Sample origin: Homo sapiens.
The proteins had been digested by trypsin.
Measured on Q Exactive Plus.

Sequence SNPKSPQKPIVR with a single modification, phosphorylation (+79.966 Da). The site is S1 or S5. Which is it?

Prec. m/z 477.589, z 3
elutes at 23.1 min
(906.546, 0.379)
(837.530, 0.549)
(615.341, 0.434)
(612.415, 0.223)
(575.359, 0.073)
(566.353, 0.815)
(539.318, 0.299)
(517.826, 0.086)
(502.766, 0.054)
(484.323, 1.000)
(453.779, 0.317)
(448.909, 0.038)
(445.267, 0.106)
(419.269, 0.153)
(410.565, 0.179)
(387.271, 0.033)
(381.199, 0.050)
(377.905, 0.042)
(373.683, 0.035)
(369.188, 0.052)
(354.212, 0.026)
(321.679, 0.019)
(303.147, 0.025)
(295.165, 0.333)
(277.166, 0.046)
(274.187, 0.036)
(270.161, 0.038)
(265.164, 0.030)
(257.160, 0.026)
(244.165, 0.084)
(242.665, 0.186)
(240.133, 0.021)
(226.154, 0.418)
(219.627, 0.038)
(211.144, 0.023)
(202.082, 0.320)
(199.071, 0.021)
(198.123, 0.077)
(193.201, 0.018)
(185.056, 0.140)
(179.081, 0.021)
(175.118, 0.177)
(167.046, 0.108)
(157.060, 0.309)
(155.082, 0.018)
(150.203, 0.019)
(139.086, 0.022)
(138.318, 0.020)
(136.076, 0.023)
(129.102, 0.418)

The modification resides on S5; written in full, SNPKS[Phospho]PQKPIVR. Agreement with b2 at 202.082, y8^2 at 502.766 and y10^2 at 615.341 is found for S5 but not for S1.

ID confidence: 0.99
Fragment matches: y4 at 484.323; y10-98^2 at 566.353; y7 at 837.530; y10^2 at 615.341; internal PK at 226.154; y8-98 at 906.546; b2 at 202.082; y8-98^2 at 453.779; y5 at 612.415; y4^2 at 242.665; y10^3 at 410.565; y1 at 175.118; y7^2 at 419.269; b2-17 at 185.056; y9-98^2 at 517.826; y8^2 at 502.766; y2 at 274.187; y3 at 387.271; y2-17 at 257.160; internal PQK at 354.212; internal PI at 211.144